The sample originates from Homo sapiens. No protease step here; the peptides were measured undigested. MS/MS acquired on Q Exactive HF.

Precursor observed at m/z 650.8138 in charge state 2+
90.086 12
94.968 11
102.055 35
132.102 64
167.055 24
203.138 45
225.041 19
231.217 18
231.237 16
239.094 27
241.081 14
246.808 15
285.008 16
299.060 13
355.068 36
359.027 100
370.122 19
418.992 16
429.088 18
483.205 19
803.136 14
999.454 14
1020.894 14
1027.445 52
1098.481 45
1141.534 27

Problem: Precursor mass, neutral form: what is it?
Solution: The calculation (m/z − 1.00728) × 2 returns 1299.613 Da.

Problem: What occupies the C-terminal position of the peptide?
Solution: Residue: leucine or isoleucine (L/I).

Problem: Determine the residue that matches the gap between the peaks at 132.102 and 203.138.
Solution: The spacing of 71.036 matches alanine (A), whose residue mass is 71.037.

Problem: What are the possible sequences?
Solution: [Gln->pyro-Glu]-QEELMRQEAAL
Reliability: very strong, 99%
Runners-up: none found

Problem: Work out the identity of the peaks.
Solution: 102.055 -> E immonium, 132.102 -> y1, 203.138 -> y2, 241.081 -> b2, 370.122 -> b3, 483.205 -> b4, 999.454 -> a8, 1027.445 -> b8, 1098.481 -> b9

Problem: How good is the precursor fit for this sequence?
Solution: The expected m/z is 650.8137, making the error +0.1 ppm.